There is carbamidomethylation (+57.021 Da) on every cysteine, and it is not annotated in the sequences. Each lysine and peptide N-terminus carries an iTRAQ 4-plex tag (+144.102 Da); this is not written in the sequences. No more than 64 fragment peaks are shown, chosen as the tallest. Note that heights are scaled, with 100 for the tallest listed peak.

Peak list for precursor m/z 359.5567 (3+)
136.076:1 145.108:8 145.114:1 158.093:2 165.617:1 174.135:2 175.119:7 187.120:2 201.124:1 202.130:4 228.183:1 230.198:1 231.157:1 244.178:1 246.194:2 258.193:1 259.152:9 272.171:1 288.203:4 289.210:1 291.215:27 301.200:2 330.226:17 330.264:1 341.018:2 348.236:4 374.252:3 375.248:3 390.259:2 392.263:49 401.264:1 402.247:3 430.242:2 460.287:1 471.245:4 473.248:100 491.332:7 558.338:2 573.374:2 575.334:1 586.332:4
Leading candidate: GGVDIVTK
How sure: 99%
Runners-up: -
Formula: C42[13C]6H85N11[15N]2O14 | Precursor error: +0.2 ppm | Backbone bonds with an ion: 6 of 7 | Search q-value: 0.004 | Species: Mus musculus | Stretches of unproven order: V3-D4
What each peak is: 145.108: whole tag, 174.135: a1, 201.124: internal-VT, 202.130: b1, 231.157: a2, 259.152: b2, 291.215: y1, 330.226: a3, 374.252: y2-H2O, 392.263: y2, 473.248: b4, 491.332: y3, 558.338: a5, 586.332: b5

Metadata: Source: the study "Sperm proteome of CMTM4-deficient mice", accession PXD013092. The sample was sourced from Mus musculus. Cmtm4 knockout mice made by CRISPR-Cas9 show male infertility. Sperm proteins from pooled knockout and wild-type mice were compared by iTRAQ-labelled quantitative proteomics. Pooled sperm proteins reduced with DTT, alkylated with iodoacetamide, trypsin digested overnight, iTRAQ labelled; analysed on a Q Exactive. Experimental condition: material: sperm; itraq mix: Cmtm4 knockout and wild type. The proteins were cleaved with trypsin. Data were collected on Q Exactive.